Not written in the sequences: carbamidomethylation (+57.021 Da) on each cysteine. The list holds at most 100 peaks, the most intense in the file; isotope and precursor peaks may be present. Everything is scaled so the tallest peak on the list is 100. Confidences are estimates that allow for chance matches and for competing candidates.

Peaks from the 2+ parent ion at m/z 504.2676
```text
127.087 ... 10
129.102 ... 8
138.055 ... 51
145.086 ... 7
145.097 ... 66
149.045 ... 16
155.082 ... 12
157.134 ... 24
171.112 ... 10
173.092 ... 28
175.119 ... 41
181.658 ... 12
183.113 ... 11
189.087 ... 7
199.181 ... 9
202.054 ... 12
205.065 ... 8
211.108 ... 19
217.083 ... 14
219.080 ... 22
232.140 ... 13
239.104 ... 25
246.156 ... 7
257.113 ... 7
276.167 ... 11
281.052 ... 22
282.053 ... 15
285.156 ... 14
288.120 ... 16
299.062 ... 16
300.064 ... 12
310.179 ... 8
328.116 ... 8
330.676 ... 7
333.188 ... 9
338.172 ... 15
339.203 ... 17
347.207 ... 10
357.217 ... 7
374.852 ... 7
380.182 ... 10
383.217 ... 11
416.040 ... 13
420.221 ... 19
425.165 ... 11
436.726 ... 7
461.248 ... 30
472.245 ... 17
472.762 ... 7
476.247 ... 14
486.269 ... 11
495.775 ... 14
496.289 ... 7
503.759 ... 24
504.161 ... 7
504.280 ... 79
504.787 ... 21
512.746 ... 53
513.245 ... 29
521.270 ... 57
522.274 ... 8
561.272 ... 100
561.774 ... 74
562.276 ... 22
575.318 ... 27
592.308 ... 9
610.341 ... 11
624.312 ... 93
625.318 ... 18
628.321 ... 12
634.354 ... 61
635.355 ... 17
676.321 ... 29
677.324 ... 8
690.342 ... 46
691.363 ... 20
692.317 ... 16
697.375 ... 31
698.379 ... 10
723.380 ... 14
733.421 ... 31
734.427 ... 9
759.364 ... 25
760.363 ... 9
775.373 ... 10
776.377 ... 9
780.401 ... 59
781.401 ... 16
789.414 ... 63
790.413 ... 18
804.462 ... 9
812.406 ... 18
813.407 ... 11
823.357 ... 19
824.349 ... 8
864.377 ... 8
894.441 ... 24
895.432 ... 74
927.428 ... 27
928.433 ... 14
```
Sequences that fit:
1) INGVYGQTR, probability 99%
Mods: none
Monoisotopic mass: 1006.5196 Da
Precursor error: +1.0 ppm
From protein: Conserved protein (CPSA-related protein) (Rv3267, P96872)
Species: Mycobacterium tuberculosis
Identified fragments:
175.119 y1
211.108 b2-NH3
276.167 y2
285.156 b3
461.248 y4
624.312 y5
625.318 y5 iso1
723.380 y6
780.401 y7
781.401 y7 iso1
894.441 y8
Likely co-fragmented peptide: TADTPPDDSGGLHAR, charge 3, m/z 503.90; its peaks: b2 173.092, y2 246.156, b3 288.120, y3 383.217, y6 610.341, y7 697.375, y8 812.406, y9 927.428

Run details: The sample under study is from Mycobacterium tuberculosis H37Rv. For digestion, trypsin was used. The spectra were recorded on Orbitrap Eclipse.